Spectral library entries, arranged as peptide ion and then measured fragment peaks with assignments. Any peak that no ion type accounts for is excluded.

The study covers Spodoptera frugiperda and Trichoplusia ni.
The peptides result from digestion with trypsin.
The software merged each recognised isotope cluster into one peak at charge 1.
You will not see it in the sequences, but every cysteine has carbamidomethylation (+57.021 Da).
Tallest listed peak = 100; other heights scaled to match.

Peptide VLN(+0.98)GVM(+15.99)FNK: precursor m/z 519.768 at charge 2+
<peaks>
120.0809 <6> Imm-F
129.1023 <21> y1-H2O
130.0864 <4> y1-NH3
147.1127 <9> y1
157.0970 <2> internal GV
185.1648 <100> a2
201.1232 <4> internal LN(+0.98)-CO
213.1596 <19> b2
229.1180 <4> internal LN(+0.98)
243.1460 <2> y2-H2O
244.1288 <6> y2-NH3
247.1105 <2> internal VM(+15.99)
261.1555 <18> y2
267.1159 <4> internal M(+15.99)F-CO
272.1238 <15> internal N(+0.98)GV
286.1404 <2> internal LN(+0.98)G
295.1109 <7> internal M(+15.99)F
304.1324 <6> internal GVM(+15.99)
328.1862 <2> b3
385.2072 <2> b4
391.1995 <3> y3-NH3
408.2243 <18> y3
409.1547 <2> internal M(+15.99)FN
419.1585 <11> internal N(+0.98)GVM(+15.99)
491.2615 <14> y4-CH4SO
538.2336 <3> y4-NH3
555.2587 <12> y4
590.3311 <2> y5-CH4SO
647.3503 <17> y6-CH4SO
711.3481 <16> y6
714.3795 <3> b7-CH4SO
762.3771 <41> y7-CH4SO
826.3754 <27> y7
875.4619 <10> y8-CH4SO
939.4584 <7> y8
</peaks>
Certainty: 99%